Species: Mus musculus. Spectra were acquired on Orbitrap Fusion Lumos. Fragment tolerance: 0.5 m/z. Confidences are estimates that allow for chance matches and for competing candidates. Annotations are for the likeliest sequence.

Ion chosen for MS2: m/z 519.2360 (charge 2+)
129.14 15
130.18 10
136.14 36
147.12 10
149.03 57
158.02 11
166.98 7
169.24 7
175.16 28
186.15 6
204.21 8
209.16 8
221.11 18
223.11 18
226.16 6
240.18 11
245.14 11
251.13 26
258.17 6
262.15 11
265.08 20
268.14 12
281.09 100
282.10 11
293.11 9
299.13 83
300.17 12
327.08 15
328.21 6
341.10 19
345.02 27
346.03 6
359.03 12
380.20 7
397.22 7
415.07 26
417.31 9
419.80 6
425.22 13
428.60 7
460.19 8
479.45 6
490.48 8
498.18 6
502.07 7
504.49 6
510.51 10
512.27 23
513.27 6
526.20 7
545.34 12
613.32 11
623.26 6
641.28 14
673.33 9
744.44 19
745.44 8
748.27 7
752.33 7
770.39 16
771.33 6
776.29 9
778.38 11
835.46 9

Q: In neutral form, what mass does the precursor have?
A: 1036.457 Da, from (m/z − 1.00728) × 2.

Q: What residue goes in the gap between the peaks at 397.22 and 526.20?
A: The gap amounts to 128.98; the matching residue is glutamate (E) at residue mass 129.04.

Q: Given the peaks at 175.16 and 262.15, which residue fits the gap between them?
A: gap=86.99; residue=serine (S); residue mass=87.03

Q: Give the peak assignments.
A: y1+ +R (175.16), y2+ +S (262.15), y3+ +Y (425.22), y4+ +S (512.27), y5+ +E (641.28), y6+ +E (770.39), b2+ +(-17.03)-QR (268.14), b3+ +E (397.22), b4+ +E (526.20), b5+ +S (613.32), b6+ +Y (776.29), y2-NH3+ (245.14), y5-H2O+ (623.26), y6-H2O+ (752.33), b2-NH3+ (251.13), b3-NH3+ (380.20), a2+ (240.18), precursor-H2O++ (510.51), imm Y (136.14), y4+ iso1 (513.27), y6+ iso1 (771.33)

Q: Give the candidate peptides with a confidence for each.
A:
* (-17.03)-QREESYSR, probability 99%

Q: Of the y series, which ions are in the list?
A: y1, y2, y3, y4, y5 and y6.

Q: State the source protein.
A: Splicing factor, proline- and glutamine-rich (Sfpq, Q8VIJ6), residues 584 to 591.